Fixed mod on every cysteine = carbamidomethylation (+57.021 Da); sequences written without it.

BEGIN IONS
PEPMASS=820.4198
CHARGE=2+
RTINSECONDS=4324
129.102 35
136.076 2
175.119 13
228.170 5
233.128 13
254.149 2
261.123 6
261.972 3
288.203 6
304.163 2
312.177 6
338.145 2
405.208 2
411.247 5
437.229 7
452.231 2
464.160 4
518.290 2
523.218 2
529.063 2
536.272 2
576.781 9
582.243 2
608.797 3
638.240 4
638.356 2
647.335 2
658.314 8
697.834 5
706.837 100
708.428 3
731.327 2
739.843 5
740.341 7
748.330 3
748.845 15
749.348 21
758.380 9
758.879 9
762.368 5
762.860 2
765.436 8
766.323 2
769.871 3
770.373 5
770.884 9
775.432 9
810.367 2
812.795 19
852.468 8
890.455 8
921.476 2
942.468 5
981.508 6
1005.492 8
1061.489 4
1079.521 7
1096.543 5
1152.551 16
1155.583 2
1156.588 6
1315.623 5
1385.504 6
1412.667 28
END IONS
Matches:
1. VKPYFDDKELTER: very high, 99%
Modifications: none
Elemental formula: C74H114N18O24
Precursor error: -0.2 ppm
Share of listed intensity explained: 52%
Source protein: Dedicator of cytokinesis protein 11 (DOCK11, Q5JSL3)
Residues: 1838-1850
Neutral mass: 1638.825 Da
Residues the ladder does not order: none
Peak identities: 175.12 = y1, 304.16 = y2, 405.21 = y3, 518.29 = y4, 647.34 = y5, 775.43 = y6, 890.46 = y7, 1005.49 = y8, 1152.55 = y9, 576.78 = y9^2, 1315.62 = y10, 658.31 = y10^2, 1412.67 = y11, 706.84 = y11^2, 770.88 = y12^2, 228.17 = b2, 697.83 = y11-H2O^2, 762.37 = y12-NH3^2, 233.13 = internal PY-CO, 261.12 = internal PY, 523.22 = internal PYFD, 638.24 = internal PYFDD, 136.08 = imm. Y

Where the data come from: The sample under study is from Homo sapiens. The sample: material: peripheral blood mononuclear cell nuclear extract; treatment: none (nuclear proteome); extract: nuclear extract, FASP digest; method: label-free, SAX fractionation; fraction: SAX pH 6. MS2 fragmentation method: HCD.